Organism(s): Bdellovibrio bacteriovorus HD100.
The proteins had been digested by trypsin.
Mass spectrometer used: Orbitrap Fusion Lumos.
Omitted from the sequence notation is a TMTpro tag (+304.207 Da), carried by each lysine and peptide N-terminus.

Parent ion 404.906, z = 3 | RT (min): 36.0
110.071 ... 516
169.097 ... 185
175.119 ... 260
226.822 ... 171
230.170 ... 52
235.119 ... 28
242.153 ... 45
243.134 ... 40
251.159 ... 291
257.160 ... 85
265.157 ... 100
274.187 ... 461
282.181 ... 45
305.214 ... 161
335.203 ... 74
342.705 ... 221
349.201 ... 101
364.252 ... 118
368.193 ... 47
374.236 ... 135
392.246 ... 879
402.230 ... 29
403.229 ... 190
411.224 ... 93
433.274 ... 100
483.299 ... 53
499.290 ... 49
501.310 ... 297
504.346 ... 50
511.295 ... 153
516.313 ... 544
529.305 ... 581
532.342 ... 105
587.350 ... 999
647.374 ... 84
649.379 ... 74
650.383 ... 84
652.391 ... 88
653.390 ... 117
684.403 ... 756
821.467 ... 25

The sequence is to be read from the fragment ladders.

Precursor at m/z 404.906 and 3+, hence neutral mass 1211.696 Da.

y ions, from the C-terminus, starting at water plus a proton (19.018):
y1 175.119: +156.101 = R
y2 274.187: +99.068 = V
y3 403.229: +129.042 = E
y4 516.313: +113.084 = L/I
y5 587.350: +71.037 = A
y6 684.403: +97.053 = P
y7 821.467: +137.064 = H
From the last y ion up to MH+: 391.24 = S with the terminal +304.21

b series, N-terminal end first, starting from the mass of a proton (1.007):
b1 392.246: +391.239 = S with the terminal +304.21
b2 529.305: +137.059 = H

The peptide matched here is SHPAIEVR; its mass is calculated as 1211.695 Da. Telling L from I takes more than these masses.

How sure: very high
Annotation: {"110.071": "imm(H)", "169.097": "int PA", "175.119": "y1", "235.119": "int HP", "243.134": "int IE", "257.160": "y2-NH3", "265.157": "b2²⁺", "274.187": "y2", "282.181": "int PAI", "305.214": "intact tag", "342.705": "y6²⁺", "349.201": "b4²⁺", "364.252": "a1", "392.246": "b1", "402.230": "y7-H2O²⁺", "403.229": "y3", "411.224": "int PAIE", "499.290": "y4-NH3", "501.310": "a2", "511.295": "b2-H2O", "516.313": "y4", "529.305": "b2", "587.350": "y5", "684.403": "y6", "821.467": "y7"}